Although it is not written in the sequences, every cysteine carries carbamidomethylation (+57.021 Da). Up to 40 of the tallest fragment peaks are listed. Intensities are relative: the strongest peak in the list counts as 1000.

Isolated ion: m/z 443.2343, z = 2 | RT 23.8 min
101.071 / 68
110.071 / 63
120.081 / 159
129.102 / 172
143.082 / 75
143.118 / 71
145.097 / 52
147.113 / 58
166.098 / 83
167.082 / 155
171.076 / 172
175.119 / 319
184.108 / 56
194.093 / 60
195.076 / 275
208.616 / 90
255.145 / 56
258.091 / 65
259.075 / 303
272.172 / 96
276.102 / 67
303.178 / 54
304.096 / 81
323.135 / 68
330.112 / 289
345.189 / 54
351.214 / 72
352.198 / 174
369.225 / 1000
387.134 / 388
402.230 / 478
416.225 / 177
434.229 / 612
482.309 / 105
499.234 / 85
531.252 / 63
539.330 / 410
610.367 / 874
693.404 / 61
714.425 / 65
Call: QM(ox)AGLPPR 99%
Formula: C37H64N12O11S
Calculated mass: 884.4538 Da
Backbone bonds with an ion: 6 of 7
Protein's organism: Homo sapiens
Observed mass: 884.454 Da
Labelled peaks: a1 101.071 | y1 175.119 | y2-17 255.145 | b2-18 258.091 | b2-17 259.075 | y2 272.172 | b2 276.102 | b3-17 330.112 | y3-18 351.214 | y3-17 352.198 | y3 369.225 | b4-17 387.134 | parent-18(2+) 434.229 | y4 482.309 | b5-18 499.234 | y5 539.330 | y6 610.367 | y7-64 693.404

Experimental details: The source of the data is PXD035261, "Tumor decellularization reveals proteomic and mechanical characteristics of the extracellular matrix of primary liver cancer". The sample analysed here came from Homo sapiens. The peptides come from proteins digested with trypsin. MS/MS on Orbitrap Fusion Lumos, fragmentation by HCD.